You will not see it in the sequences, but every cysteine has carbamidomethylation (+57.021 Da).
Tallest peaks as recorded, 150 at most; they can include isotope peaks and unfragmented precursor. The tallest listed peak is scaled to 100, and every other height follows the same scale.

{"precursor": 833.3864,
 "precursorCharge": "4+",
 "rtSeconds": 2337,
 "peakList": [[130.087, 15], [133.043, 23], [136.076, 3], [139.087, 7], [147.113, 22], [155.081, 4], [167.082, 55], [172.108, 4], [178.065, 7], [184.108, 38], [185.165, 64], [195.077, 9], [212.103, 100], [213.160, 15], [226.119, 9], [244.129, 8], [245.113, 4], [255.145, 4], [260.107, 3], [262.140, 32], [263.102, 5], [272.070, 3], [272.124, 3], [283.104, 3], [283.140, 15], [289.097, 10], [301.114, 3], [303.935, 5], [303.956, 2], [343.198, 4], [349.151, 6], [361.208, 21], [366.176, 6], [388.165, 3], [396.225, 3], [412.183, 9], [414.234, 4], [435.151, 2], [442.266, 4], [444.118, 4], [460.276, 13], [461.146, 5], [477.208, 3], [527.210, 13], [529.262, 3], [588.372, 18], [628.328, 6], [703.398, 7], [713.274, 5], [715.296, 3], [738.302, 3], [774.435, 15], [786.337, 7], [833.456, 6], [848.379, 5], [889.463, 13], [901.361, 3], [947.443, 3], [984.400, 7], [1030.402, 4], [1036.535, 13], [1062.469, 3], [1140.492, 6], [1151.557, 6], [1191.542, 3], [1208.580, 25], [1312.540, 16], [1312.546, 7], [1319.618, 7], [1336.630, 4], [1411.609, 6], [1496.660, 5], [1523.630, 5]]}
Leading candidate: LVPNPGQEDADRDGVGDVCQGDFDADKVVDK
Certainty: good, 90%
PTMs: only the fixed ones
Chemical formula: C138H216N40O54S
Theoretical neutral mass: 3329.5106 Da
Mass error: +1.8 ppm
Bonds covered: 14 of 30
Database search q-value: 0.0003
From protein: Cartilage oligomeric matrix protein (COMP, F6U3D3)
Taxon: Equus caballus
Precursor neutral mass: 3329.516 Da
Stretches of unproven order: L1-V2, P3-V18
What each peak is: internal PN = 212.103, a2 = 185.165, internal PN-CO = 184.108, y2 = 262.140, y11 = 1208.580, Imm-C(cam) = 133.043, y1 = 147.113, y3 = 361.208, y5 = 588.372, b2 = 213.160, internal PGQ = 283.140, y7 = 774.435, y1-NH3 = 130.087, y9 = 1036.535, y4 = 460.276, y8 = 889.463, internal PGQED = 527.210, internal CQ = 289.097, internal PGQE = 412.183, y2-H2O = 244.129, y6 = 703.398, y12-NH3 = 1319.618, y10 = 1151.557, internal PNPG = 366.176, internal CQGD = 461.146, internal DF = 263.102, y13 = 1496.660, internal PG = 155.081, y2-NH3 = 245.113, internal ADKV = 414.234, y4-H2O = 442.266, y3-H2O = 343.198, y12 = 1336.630, internal VC = 260.107, y11-NH3 = 1191.542, internal DGV = 272.124, internal QGD = 301.114, internal VCQ = 388.165, internal GDFD = 435.151

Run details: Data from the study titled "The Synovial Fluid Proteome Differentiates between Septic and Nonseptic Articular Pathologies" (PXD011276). The sample was taken from Equus caballus. Digestion: trypsin. The measurements were made on Q Exactive.